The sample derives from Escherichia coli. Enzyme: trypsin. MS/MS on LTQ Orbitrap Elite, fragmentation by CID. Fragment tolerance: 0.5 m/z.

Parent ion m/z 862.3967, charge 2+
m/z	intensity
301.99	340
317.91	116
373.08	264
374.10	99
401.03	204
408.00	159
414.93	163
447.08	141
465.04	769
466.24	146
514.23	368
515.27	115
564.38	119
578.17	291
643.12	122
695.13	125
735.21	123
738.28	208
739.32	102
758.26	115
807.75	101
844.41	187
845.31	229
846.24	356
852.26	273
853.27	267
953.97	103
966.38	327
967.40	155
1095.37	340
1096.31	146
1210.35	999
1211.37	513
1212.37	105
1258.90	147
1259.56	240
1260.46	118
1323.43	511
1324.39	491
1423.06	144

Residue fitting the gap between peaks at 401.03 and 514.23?
A difference of 113.20 is observed; it matches leucine or isoleucine (L/I), residue mass 113.08.

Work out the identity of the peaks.
b3: 301.99
a4: 373.08
b4: 401.03
y3: 408.00
y4-H2O: 447.08
y4: 465.04
b5: 514.23
b5+i: 515.27
y5: 578.17
y6: 738.28
y6+i: 739.32
b7: 758.26
y7: 852.26
y8: 966.38
y8+i: 967.40
y9: 1095.37
y9+i: 1096.31
y10: 1210.35
y10+i: 1211.37
b11: 1259.56
b11+i: 1260.46
y11: 1323.43
y11+i: 1324.39

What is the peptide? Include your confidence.
MVAVIDENNC[Carbamidomethyl]IGC[Carbamidomethyl]TK
Assignment confidence: 99%

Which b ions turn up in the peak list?
b3, b4, b5, b7 and b11.